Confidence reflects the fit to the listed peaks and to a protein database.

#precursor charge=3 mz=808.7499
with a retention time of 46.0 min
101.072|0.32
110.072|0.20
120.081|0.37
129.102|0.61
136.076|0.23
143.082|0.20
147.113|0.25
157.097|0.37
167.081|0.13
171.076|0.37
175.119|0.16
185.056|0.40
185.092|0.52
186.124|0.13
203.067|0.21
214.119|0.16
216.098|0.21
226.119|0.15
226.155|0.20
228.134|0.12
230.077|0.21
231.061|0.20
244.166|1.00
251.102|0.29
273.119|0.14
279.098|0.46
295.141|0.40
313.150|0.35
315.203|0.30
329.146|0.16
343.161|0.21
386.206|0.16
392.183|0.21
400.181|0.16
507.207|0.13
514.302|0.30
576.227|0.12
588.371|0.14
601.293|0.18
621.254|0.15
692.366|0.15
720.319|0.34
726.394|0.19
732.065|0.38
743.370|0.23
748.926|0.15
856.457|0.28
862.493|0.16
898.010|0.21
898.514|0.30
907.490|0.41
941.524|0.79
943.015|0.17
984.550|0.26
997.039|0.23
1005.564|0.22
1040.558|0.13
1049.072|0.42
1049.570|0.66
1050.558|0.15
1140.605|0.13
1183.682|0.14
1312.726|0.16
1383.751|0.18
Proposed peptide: DDPSQSANLLAEAKKLNDAQAPK
Confidence: very strong
Formula: C102H170N30O38 | Theoretical neutral mass: 2423.2292 Da | Explained intensity: 57% | Cleavages seen: 17 of 22 | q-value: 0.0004 | Protein match: Immunoglobulin G-binding protein A (spa, P38507) | Measured neutral mass: 2423.228 Da | Order not shown by the fragments: N8-L9, A13-K14, N17-D18, A19-Q20
Explained peaks: 101.072 Q immonium | 129.102 y(1)-18 | 147.113 y(1) | 203.067 a(2) | 226.155 y(2)-18 | 231.061 b(2) | 244.166 y(2) | 273.119 internal SAN | 295.141 internal PSQ-18 | 313.150 internal PSQ | 315.203 y(3) | 343.161 internal LND | 386.206 internal SANL | 400.181 internal PSQS | 514.302 y(5) | 732.065 y(21)^3 | 743.370 y(7) | 748.926 y(14)^2 | 856.457 y(8) | 862.493 y(16)^2 | 898.010 y(17)^2 | 898.514 y(17)^2 isotope | 941.524 y(18)^2 | 984.550 y(9) | 997.039 y(19)-17^2 | 1005.564 y(19)^2 | 1040.558 y(20)-17^2 | 1049.072 y(20)^2 | 1049.570 y(20)^2 isotope | 1183.682 y(11) | 1312.726 y(12) | 1383.751 y(13)

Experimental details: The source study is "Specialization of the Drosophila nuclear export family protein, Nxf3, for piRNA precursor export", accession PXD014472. The sample was sourced from Drosophila melanogaster. Conditions of this sample: strain: w1118; material: ovary; genotype: wild type (control); time: 3-5 days old; treatment: Nxf3 immunoprecipitation; extract: anti-Nxf3 immunoprecipitate, on-bead trypsin digest. Digestion was done with trypsin. Peptides were fragmented with HCD and the spectra were recorded on Q Exactive HF.